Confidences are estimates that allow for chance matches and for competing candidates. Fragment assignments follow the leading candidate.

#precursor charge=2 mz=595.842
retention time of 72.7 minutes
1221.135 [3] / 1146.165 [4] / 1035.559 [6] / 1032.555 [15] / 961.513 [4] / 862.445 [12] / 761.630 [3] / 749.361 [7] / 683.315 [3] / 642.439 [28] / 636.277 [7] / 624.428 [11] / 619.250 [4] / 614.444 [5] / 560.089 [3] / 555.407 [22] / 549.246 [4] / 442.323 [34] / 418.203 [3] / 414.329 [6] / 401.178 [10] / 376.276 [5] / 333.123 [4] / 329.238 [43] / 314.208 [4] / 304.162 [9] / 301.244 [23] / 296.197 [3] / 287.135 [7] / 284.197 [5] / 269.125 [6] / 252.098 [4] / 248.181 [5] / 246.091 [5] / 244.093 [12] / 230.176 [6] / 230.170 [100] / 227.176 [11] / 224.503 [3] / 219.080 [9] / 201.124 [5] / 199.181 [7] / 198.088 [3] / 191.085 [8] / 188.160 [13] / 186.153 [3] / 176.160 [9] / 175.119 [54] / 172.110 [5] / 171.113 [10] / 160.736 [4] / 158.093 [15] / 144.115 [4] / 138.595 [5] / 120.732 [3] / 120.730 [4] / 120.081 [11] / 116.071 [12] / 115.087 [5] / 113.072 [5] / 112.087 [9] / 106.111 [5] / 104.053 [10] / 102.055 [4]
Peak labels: 175.119 (y1 +R), 304.162 (y2 +E), 418.203 (y3 +N), 549.246 (y4 +M), 636.277 (y5 +S), 749.361 (y6 +L), 862.445 (y7 +I), 329.238 (b1 +[+229.1629]-V), 442.323 (b2 +I), 555.407 (b3 +L), 642.439 (b4 +S), 158.093 (y1-NH3), 287.135 (y2-NH3), 401.178 (y3-NH3), 619.250 (y5-NH3), 624.428 (b4-H2O), 301.244 (a1), 414.329 (a2), 614.444 (a4), 191.085 (internal-SM-CO), 199.181 (internal-IL-CO), 201.124 (internal-LS), 219.080 (internal-SM), 227.176 (internal-IL), 244.093 (internal-NE), 246.091 (internal-MN), 296.197 (internal-ILS-H2O), 314.208 (internal-ILS), 333.123 (internal-SMN), 102.055 (Imm-E), 104.053 (Imm-M), 112.087 (Imm-R-NH3), 230.170 (tag ion)
Possible sequences:
- [+229.1629]-VILSMNER 99%
PTMs: a TMT 6/10/11-plex tag on the N-terminus; Formula: C48[13C]4H92N13[15N]O15S; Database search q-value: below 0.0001; Order not shown by the fragments: none

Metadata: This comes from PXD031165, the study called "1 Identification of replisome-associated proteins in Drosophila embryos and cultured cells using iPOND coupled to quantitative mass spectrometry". Organism: Drosophila melanogaster. Sample conditions: material: whole embryos; time: 3-5 h after egg laying (post-MZT); extract: iPOND streptavidin pull-down of EdU-labelled nascent chromatin; multiplexed conditions: EdU pulse and thymidine chase replicates. The digestion used trypsin. The peptide ions were fragmented by HCD.